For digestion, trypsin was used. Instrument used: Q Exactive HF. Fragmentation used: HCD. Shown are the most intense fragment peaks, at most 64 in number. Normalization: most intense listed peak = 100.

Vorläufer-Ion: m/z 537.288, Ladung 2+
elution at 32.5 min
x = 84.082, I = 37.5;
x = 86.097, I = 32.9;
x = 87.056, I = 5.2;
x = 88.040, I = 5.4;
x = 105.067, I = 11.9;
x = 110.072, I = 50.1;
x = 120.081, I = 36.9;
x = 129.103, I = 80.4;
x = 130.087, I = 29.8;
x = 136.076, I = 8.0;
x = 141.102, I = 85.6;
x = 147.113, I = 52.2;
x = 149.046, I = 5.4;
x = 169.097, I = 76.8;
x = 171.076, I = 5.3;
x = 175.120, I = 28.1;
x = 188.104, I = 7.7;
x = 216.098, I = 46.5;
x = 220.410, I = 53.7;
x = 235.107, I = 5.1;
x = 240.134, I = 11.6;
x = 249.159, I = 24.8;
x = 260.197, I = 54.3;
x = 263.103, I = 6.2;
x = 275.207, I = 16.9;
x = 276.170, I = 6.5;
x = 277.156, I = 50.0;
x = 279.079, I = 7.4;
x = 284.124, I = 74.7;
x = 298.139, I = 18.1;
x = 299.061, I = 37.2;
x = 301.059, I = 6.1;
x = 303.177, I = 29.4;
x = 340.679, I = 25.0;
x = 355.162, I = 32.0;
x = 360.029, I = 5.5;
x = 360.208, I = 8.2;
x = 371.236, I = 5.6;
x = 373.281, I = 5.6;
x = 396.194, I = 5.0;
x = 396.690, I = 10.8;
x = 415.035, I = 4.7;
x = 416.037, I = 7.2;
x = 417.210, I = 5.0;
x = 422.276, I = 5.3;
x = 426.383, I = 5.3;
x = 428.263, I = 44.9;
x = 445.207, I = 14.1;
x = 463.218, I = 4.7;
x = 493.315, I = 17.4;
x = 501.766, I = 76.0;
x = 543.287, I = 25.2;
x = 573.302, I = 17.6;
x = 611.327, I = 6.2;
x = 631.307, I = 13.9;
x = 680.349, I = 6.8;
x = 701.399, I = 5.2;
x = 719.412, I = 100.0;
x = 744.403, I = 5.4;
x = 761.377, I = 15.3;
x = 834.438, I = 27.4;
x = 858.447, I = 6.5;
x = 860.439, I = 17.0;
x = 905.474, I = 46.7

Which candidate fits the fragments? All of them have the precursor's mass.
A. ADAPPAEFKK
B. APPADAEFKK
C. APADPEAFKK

Answer C: APADPEAFKK. The number of matched b and y ions is 7 for A, 6 for B and 12 for C.

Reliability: 0.99
Interpreted peaks: {"y(1) +K": 147.113, "y(2) +K": 275.207, "y(3) +F": 422.276, "y(4) +A": 493.315, "y(6) +PE": 719.412, "y(6)++": 360.208, "y(7) +D": 834.438, "y(8) +A": 905.474, "y(9)++ +P": 501.766, "b(2) +AP": 169.097, "b(3) +A": 240.134, "b(4) +D": 355.162, "y(1)-H2O": 129.103, "y(1)-NH3": 130.087, "y(6)-H2O": 701.399, "a(2)": 141.102, "internal PAD": 284.124, "internal PEA": 298.139, "internal PEAF": 445.207, "internal PEAFK": 573.302, "imm K-NH3": 84.082, "imm D": 88.040, "imm F": 120.081}